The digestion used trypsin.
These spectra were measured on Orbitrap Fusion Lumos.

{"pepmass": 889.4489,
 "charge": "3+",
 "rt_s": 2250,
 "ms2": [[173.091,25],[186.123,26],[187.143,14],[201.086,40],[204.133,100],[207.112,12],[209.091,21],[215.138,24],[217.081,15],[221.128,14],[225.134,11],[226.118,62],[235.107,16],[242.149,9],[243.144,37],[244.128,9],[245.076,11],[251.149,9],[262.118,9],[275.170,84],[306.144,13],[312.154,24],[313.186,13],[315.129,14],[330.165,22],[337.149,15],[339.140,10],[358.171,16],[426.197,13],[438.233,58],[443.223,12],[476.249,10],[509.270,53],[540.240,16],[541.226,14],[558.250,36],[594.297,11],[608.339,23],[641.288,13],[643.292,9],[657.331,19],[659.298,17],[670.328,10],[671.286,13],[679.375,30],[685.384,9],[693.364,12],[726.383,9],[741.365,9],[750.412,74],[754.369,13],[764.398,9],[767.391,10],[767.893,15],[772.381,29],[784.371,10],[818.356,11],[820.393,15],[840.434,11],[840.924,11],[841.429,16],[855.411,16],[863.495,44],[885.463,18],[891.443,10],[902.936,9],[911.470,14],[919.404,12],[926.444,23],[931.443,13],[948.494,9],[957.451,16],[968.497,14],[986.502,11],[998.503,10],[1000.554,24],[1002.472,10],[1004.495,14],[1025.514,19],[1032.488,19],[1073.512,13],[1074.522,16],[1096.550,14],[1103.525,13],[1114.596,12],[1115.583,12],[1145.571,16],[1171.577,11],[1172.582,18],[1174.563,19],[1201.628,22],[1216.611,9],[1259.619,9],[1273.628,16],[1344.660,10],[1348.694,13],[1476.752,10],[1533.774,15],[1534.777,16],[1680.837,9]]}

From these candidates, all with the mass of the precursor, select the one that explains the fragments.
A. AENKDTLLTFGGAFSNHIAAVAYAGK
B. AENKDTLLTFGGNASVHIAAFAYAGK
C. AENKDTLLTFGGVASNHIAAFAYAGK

Which one? A, AENKDTLLTFGGAFSNHIAAVAYAGK.

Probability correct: 99%
Annotation: 204.133 -> y2+ | 275.170 -> y3+ | 438.233 -> y4+ | 509.270 -> y5+ | 608.339 -> y6+ | 679.375 -> y7+ | 750.412 -> y8+ | 863.495 -> y9+ | 1000.554 -> y10+ | 1114.596 -> y11+ | 1201.628 -> y12+ | 1348.694 -> y13+ | 1476.752 -> y15+ | 1533.774 -> y16+ | 767.391 -> y16++ | 1680.837 -> y17+ | 840.924 -> y17++ | 891.443 -> y18++ | 201.086 -> b2+ | 315.129 -> b3+ | 443.223 -> b4+ | 558.250 -> b5+ | 659.298 -> b6+ | 772.381 -> b7+ | 885.463 -> b8+ | 186.123 -> y2-H2O+ | 426.197 -> b4-NH3+ | 540.240 -> b5-H2O+ | 541.226 -> b5-NH3+ | 641.288 -> b6-H2O+ | 754.369 -> b7-H2O+ | 968.497 -> b9-H2O+ | 1172.582 -> b11-H2O+ | 173.091 -> a2+ | 187.143 -> TL-CO internal | 207.112 -> FS-CO internal | 215.138 -> TL internal | 217.081 -> DT internal | 235.107 -> FS internal | 242.149 -> AAV internal | 243.144 -> NK internal | 244.128 -> KD internal | 251.149 -> HI internal | 262.118 -> FGG internal | 306.144 -> TFG internal | 312.154 -> DTL-H2O internal | 313.186 -> AAVA internal | 330.165 -> DTL internal | 339.140 -> SNH internal | 358.171 -> NKD internal | 767.893 -> y16++ isotope | 841.429 -> y17++ isotope | 1534.777 -> y16+ isotope